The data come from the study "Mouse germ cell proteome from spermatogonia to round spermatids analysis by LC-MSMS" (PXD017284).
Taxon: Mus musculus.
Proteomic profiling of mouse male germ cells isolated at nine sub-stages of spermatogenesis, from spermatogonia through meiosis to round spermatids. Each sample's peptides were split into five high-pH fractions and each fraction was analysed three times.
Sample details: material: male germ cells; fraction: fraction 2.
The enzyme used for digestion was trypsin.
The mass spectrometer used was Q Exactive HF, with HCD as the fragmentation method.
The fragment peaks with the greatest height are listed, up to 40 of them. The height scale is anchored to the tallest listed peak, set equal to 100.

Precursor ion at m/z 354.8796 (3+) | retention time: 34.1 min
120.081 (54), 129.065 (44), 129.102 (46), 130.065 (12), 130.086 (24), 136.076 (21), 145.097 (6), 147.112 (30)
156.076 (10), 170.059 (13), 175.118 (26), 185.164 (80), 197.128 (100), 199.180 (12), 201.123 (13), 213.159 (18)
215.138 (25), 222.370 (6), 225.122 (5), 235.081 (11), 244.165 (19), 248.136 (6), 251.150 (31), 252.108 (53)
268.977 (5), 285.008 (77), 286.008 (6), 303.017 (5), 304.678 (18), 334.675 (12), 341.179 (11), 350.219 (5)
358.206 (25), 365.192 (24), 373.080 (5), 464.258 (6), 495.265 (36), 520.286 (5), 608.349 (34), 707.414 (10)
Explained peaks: 129.10 y1-H2O; 130.09 y1-NH3; 147.11 y1; 215.14 a2; 225.12 b2-H2O; 244.17 y2; 248.14 y4++; 304.68 y5++; 341.18 y3-NH3; 350.22 VLH internal; 358.21 y3; 365.19 LHN internal; 464.26 VLHN internal; 495.27 y4; 608.35 y5; 707.41 y6
Rank 1: EIIVLHNPK (99%)
PTMs: none
Calculated mass: 1061.6233 Da
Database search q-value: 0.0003
Protein: Triacylglycerol hydrolase DDHD2 (Ddhd2, Q80Y98)